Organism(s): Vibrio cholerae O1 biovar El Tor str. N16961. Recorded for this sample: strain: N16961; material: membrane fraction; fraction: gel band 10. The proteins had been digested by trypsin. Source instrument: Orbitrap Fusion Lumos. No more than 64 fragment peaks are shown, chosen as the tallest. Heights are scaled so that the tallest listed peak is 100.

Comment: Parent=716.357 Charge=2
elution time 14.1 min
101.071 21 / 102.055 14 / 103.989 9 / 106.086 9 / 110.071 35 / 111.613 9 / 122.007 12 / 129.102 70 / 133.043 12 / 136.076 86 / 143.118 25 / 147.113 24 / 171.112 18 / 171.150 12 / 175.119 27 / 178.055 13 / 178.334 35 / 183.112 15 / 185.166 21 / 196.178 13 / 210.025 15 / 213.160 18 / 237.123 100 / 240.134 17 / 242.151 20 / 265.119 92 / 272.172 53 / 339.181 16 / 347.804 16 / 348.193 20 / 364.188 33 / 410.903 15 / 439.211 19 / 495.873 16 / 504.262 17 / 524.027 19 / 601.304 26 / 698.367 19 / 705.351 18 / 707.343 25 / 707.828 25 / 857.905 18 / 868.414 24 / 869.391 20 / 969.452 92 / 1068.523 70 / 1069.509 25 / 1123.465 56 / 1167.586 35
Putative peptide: TYVVTGDEKYEK
Probability: 0.99
Elemental formula: C64H98N14O23
Monoisotopic mass: 1430.6929 Da
Backbone bonds with an ion: 5 of 11
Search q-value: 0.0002
Protein: Methyl-accepting chemotaxis protein (VC_A0906, Q9KL42)
Order not shown by the fragments: T1-Y2, G6-E11
Peak annotations: 147.113 y(1) | 868.414 y(7) | 969.452 y(8) | 1068.523 y(9) | 1167.586 y(10) | 265.119 b(2) | 364.188 b(3) | 129.102 y(1)-H2O | 237.123 a(2) | 707.343 p-H2O++ | 102.055 imm E | 136.076 imm Y